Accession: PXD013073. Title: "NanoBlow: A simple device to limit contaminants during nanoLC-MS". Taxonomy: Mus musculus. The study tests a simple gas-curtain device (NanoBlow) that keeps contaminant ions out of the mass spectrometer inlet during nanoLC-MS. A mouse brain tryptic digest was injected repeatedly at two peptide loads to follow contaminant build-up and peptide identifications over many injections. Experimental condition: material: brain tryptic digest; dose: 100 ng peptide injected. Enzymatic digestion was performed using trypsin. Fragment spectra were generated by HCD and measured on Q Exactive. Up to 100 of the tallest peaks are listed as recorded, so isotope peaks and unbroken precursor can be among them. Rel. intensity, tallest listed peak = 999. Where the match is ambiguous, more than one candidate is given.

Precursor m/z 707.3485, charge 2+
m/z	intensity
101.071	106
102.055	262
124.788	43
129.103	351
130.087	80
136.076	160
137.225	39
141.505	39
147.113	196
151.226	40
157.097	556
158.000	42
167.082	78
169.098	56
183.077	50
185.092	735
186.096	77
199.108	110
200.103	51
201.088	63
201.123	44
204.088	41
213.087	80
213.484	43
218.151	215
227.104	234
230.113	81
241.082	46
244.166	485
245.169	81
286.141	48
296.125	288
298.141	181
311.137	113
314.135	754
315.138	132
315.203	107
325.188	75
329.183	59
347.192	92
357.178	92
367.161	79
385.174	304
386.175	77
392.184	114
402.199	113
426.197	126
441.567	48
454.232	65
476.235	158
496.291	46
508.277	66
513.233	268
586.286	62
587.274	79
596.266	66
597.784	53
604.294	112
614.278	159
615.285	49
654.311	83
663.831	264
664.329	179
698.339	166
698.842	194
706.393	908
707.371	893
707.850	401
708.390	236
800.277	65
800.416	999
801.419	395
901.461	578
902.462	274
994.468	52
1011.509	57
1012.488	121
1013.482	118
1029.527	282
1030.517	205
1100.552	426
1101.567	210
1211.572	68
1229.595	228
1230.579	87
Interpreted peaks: 147.113 is y1 +K, 218.151 is y2 +A, 347.192 is y3 +E, 476.235 is y4 +E, 604.294 is y5 +Q, 800.416 is y7 +PV, 901.461 is y8 +T, 1029.527 is y9 +Q, 1100.552 is y10 +A, 1229.595 is y11 +E, 663.831 is y12^2 +P, 185.092 is b2 +SP, 314.135 is b3 +E, 385.174 is b4 +A, 513.233 is b5 +Q, 614.278 is b6 +T, 129.103 is y1-H2O, 130.087 is y1-NH3, 201.123 is y2-NH3, 329.183 is y3-H2O, 586.286 is y5-H2O, 587.274 is y5-NH3, 1011.509 is y9-H2O, 1012.488 is y9-NH3, 167.082 is b2-H2O, 296.125 is b3-H2O, 367.161 is b4-H2O, 596.266 is b6-H2O, 157.097 is a2, 286.141 is a3, 357.178 is a4, 698.339 is precursor-H2O^2, 698.842 is precursor-NH3^2, 183.077 is EA-H2O internal, 199.108 is TP internal, 200.103 is AQ internal, 201.088 is EA internal, 227.104 is PE internal, 230.113 is QT internal, 298.141 is PEA internal, 325.188 is PVQ internal, 426.197 is PEAQ internal, 454.232 is PVQE internal, 654.311 is PVQEEA internal, 101.071 is imm. Q, 102.055 is imm. E, 186.096 is b2 M+1, 315.138 is b3 M+1, 386.175 is b4 M+1, 615.285 is b6 M+1, 664.329 is y12^2 M+1, 801.419 is y7 M+1, 902.462 is y8 M+1, 1013.482 is y9-NH3 M+1
Proposed sequence: SPEAQTPVQEEAK - 0.99
Matched intensity: 69%
Backbone bonds with an ion: 11 of 12
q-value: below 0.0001
From protein: Neurofilament heavy polypeptide (Nefh, P19246)
Protein's organism: Mus musculus
Residues the ladder does not order: P7-V8